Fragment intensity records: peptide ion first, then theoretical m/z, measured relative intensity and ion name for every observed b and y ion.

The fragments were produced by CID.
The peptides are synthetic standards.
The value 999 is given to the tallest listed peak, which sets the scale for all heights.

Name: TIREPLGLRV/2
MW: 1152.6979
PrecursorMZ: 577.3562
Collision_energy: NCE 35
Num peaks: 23
215.139 59 b2
274.187 25 y2
279.192 1 y5++
299.171 5 b5++
327.719 33 y6++
355.713 24 b6++
371.240 241 b3
384.224 14 b7++
387.271 21 y3
392.240 3 y7++
440.766 41 b8++
444.293 86 y4
500.283 419 b4
557.377 31 y5
597.336 15 b5
654.430 999 y6
710.420 221 b6
767.441 197 b7
783.472 407 y7
880.525 322 b8
939.573 13 y8
1036.626 8 b9
1052.657 1 y9

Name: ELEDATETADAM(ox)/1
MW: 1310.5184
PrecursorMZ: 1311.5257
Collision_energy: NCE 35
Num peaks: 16
423.154 26 y4
487.203 16 b4
524.202 142 y5
558.241 32 b5
653.245 105 y6
659.288 65 b6
754.292 199 y7
788.331 238 b7
825.329 110 y8
889.379 305 b8
940.356 55 y9
960.416 457 b9
1069.399 69 y10
1075.443 724 b10
1146.480 999 b11
1182.483 4 y11

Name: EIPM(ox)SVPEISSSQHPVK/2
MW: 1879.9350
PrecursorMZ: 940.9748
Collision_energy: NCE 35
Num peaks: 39
340.187 2 b3
343.234 17 y3
435.227 1 y8++
480.293 9 y4
487.222 4 b4
491.769 2 y9++
556.291 7 y10++
574.254 5 b5
604.817 6 y11++
608.352 4 y5
654.351 4 y12++
673.323 72 b6
695.383 11 y6
697.867 7 y13++
769.861 6 b14++
770.375 11 b7
771.385 5 y14++
782.416 18 y7
818.388 2 b15++
819.911 999 y15++
867.922 13 b16++
869.448 62 y8
876.453 41 y16++
982.532 23 y9
1012.502 12 b9
1099.534 4 b10
1111.574 9 y10
1186.566 4 b11
1208.627 756 y11
1273.598 2 b12
1307.695 23 y12
1394.727 21 y13
1401.657 4 b13
1538.716 18 b14
1541.763 3 y14
1635.768 1 b15
1638.816 10 y15
1734.837 2 b16
1751.900 1 y16

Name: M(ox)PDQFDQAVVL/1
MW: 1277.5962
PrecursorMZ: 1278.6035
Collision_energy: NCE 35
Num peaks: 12
488.181 18 b4
635.249 35 b5
644.361 5 y6
750.276 82 b6
791.430 2 y7
878.335 84 b7
919.488 26 y8
949.372 192 b8
1034.515 28 y9
1048.440 637 b9
1131.568 16 y10
1147.509 999 b10

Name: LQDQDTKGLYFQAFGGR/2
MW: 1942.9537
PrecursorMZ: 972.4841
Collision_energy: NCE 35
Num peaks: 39
289.162 27 y3
357.177 38 b3
436.230 106 y4
473.233 12 y8++
485.235 39 b4
500.259 4 b9++
507.267 168 y5
558.285 6 y10++
600.262 162 b5
622.333 15 y11++
635.326 142 y6
655.325 11 b11++
672.857 42 y12++
701.310 59 b6
719.354 9 b12++
730.370 19 y13++
782.394 351 y7
794.399 280 y14++
828.407 13 b14++
829.405 94 b7
851.913 453 y15++
856.918 3 b15++
886.427 60 b8
945.458 607 y8
999.511 106 b9
1058.542 170 y9
1115.563 999 y10
1162.574 105 b10
1243.658 198 y11
1309.642 57 b11
1344.706 437 y12
1437.701 48 b12
1459.733 106 y13
1508.738 46 b13
1587.791 18 y14
1655.806 55 b14
1702.818 37 y15
1712.828 4 b15
1769.849 12 b16

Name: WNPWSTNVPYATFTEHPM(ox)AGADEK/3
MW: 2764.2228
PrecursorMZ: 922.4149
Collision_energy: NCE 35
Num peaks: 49
276.155 27 y2
301.130 39 b2
369.160 3 y7++
391.182 5 y3
398.182 10 b3
417.687 1 y8++
462.219 1 y4
486.216 6 y9++
519.241 6 y5
584.262 23 b4
590.278 8 y6
601.261 13 y11++
671.294 18 b5
725.319 15 y13++
737.313 18 y7
760.838 9 y14++
772.341 18 b6
834.366 37 y8
842.370 20 y15++
886.384 47 b7
890.896 671 y16++
940.430 124 y17++
966.439 12 b16++
971.425 18 y9
985.453 44 b8
997.452 174 y18++
1014.966 6 b17++
1047.975 204 y19++
1082.505 26 b9
1088.483 6 b18++
1091.491 401 y20++
1100.468 8 y10
1152.513 16 b20++
1184.531 131 y21++
1188.031 10 b21++
1201.515 48 y11
1233.057 999 y22++
1245.545 71 b22++
1245.569 71 b10
1290.079 6 y23++
1310.066 10 b23++
1316.606 12 b11
1348.584 8 y12
1417.654 6 b12
1449.631 6 y13
1520.669 2 y14
1564.722 1 b13
1780.785 9 y16
1931.871 1 b16

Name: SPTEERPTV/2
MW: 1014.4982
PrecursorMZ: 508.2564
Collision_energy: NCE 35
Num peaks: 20
185.092 206 b2
219.134 25 y2
286.140 59 b3
301.169 1 y5++
316.187 221 y3
350.667 10 b6++
365.690 34 y6++
415.182 155 b4
416.214 639 y7++
449.717 196 b8++
464.740 918 y8++
472.288 307 y4
544.225 95 b5
601.330 999 y5
700.326 268 b6
730.373 587 y6
797.379 7 b7
831.421 627 y7
898.427 36 b8
928.473 21 y8

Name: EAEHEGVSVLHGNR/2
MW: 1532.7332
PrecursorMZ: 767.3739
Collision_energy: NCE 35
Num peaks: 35
289.162 16 y2
330.130 4 b3
346.183 197 y3
391.717 4 y7++
420.180 1 b8++
441.251 3 y8++
467.188 98 b4
469.714 7 b9++
469.762 7 y9++
483.242 350 y4
526.256 4 b10++
534.283 35 y10++
596.231 608 b5
596.326 608 y5
602.813 669 y11++
623.297 21 b12++
653.253 87 b6
667.334 158 y12++
680.318 12 b13++
695.395 150 y6
702.853 247 y13++
752.321 256 b7
782.427 725 y7
839.353 47 b8
881.495 135 y8
938.421 999 b9
938.517 999 y9
1051.505 194 b10
1067.559 438 y10
1188.564 158 b11
1204.618 46 y11
1245.586 19 b12
1333.661 3 y12
1359.629 41 b13
1404.698 2 y13

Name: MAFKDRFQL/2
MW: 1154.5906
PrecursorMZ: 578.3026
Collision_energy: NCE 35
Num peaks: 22
203.085 150 b2
239.628 7 b4++
260.160 24 y2
282.169 1 y4++
297.141 1 b5++
350.153 194 b3
375.192 12 b6++
403.730 162 y6++
407.229 20 y3
448.726 35 b7++
477.264 999 y7++
512.755 849 b8++
512.782 849 y8++
563.330 323 y4
593.275 151 b5
678.357 756 y5
749.376 88 b6
806.452 461 y6
896.445 131 b7
953.520 257 y7
1024.503 99 b8
1024.557 99 y8